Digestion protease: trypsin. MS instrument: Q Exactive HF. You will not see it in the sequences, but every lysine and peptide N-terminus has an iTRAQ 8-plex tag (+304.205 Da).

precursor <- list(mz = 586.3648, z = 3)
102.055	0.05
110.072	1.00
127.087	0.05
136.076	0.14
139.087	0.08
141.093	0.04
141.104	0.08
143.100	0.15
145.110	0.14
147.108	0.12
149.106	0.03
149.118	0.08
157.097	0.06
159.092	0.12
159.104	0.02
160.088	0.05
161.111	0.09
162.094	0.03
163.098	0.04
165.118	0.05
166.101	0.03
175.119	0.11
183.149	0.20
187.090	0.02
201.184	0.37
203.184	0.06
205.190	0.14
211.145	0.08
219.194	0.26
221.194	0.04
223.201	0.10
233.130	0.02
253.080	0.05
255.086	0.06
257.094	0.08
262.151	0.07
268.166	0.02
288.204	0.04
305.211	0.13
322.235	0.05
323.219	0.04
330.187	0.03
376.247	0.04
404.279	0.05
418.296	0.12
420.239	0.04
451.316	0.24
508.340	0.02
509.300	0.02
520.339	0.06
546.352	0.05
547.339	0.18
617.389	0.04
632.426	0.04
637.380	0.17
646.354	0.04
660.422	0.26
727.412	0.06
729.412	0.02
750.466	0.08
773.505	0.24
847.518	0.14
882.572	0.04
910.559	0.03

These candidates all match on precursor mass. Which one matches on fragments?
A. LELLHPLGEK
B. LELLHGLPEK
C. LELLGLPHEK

Candidate A: LELLHPLGEK.

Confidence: almost certain, 99%
What each peak is:
102.055 Imm-E
110.072 Imm-H
268.166 int PLG
305.211 intact tag
418.296 b1
451.316 y1
547.339 b2
632.426 a3
637.380 y3
660.422 b3
750.466 y4
773.505 b4
847.518 y5
882.572 a5
910.559 b5